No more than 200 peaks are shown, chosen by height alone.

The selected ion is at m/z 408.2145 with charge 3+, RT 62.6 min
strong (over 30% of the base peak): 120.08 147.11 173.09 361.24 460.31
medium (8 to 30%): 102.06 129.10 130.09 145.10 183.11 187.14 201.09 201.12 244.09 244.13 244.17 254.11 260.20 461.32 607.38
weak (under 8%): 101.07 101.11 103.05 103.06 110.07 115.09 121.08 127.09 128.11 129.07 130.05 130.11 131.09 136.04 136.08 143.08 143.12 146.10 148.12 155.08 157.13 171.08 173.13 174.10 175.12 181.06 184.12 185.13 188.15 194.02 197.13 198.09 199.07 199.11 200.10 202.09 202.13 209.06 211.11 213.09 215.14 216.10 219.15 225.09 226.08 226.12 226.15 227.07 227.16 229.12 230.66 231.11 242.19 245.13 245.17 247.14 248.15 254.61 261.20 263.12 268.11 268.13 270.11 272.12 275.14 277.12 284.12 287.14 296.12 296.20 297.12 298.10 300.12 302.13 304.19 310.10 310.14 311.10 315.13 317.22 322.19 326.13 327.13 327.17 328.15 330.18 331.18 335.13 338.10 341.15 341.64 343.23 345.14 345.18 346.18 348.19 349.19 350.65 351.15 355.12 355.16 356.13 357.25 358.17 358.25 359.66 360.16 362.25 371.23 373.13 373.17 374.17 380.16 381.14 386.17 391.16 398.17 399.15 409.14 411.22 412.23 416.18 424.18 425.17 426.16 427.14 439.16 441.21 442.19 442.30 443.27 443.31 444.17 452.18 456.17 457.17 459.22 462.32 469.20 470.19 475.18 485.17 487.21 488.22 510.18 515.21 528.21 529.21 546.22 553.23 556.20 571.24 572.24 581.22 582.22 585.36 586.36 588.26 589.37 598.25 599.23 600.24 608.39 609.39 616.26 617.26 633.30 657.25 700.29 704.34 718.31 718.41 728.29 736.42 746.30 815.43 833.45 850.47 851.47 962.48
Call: TAAENEFVTLK (99%)
Chemical formula: C54H87N13O19; Theoretical neutral mass: 1221.6241 Da; Precursor error: -2.0 ppm; Explained intensity: 78%; Bonds covered: 9 of 10; Precursor neutral mass: 1221.622 Da; Order not fixed by the main ion series: T1-A2
Annotation: 101.11: Imm-K; 102.06: Imm-E; 103.06: Imm-E M+1; 115.09: internal AA-CO; 120.08: Imm-F; 121.08: Imm-F M+1; 129.10: y(1)-H2O+; 130.09: y(1)-NH3+; 130.11: y(1)-H2O+ M+1; 131.09: y(1)-NH3+ M+1; 143.08: internal AA; 145.10: a(2)+; 146.10: a(2)+ M+1; 147.11: y(1)+; 148.12: y(1)+ M+1; 155.08: b(2)-H2O+; 173.09: b(2)+; 173.13: internal VT-CO; 174.10: b(2)+ M+1; 183.11: internal VT-H2O; 184.12: internal VT-H2O M+1; 187.14: internal TL-CO; 188.15: internal TL-CO M+1; 197.13: internal TL-H2O; 201.09: internal AE; 201.12: internal VT; 202.09: internal AE M+1; 202.13: internal VT M+1; 215.14: internal TL; 216.10: internal EN-CO; 219.15: internal FV-CO; 226.08: internal EN-H2O; 226.12: b(3)-H2O+; 230.66: y(4)++; 242.19: y(2)-H2O+; 244.09: internal EN; 244.13: b(3)+; 245.13: b(3)+ M+1; 247.14: internal FV; 248.15: internal FV M+1; 254.11: internal AAE-H2O; 260.20: y(2)+; 261.20: y(2)+ M+1; 272.12: internal AAE; 277.12: internal EF; 297.12: internal AEN-H2O; 304.19: y(5)++; 315.13: internal AEN; 330.18: internal FVT-H2O; 331.18: internal FVT-H2O M+1; 343.23: y(3)-H2O+; 345.18: a(4)+; 346.18: a(4)+ M+1; 348.19: internal FVT; 349.19: internal FVT M+1; 355.16: b(4)-H2O+; 361.24: y(3)+; 362.25: y(3)+ M+1; 373.17: b(4)+; 374.17: b(4)+ M+1; 386.17: internal AAEN; 391.16: internal NEF; 442.30: y(4)-H2O+; 443.31: y(4)-H2O+ M+1; 444.17: internal AENE; 459.22: a(5)+; 460.31: y(4)+; 461.32: y(4)+ M+1; 462.32: y(4)+ M+2; 469.20: b(5)-H2O+; 470.19: b(5)-NH3+; 487.21: b(5)+; 488.22: b(5)+ M+1; 588.26: a(6)+; 589.37: y(5)-H2O+; 598.25: b(6)-H2O+; 599.23: b(6)-NH3+; 600.24: b(6)-NH3+ M+1; 607.38: y(5)+; 608.39: y(5)+ M+1; 609.39: y(5)+ M+2; 616.26: b(6)+; 617.26: b(6)+ M+1; 718.41: y(6)-H2O+; 736.42: y(6)+; 746.30: b(7)-NH3+; 833.45: y(7)-NH3+; 850.47: y(7)+; 851.47: y(7)+ M+1; 962.48: y(8)-NH3+

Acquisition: The sample is from Homo sapiens. Experimental condition: material: saliva; clinical group: healthy; fraction: 2. The protease here was trypsin. Ion dissociation was performed by HCD.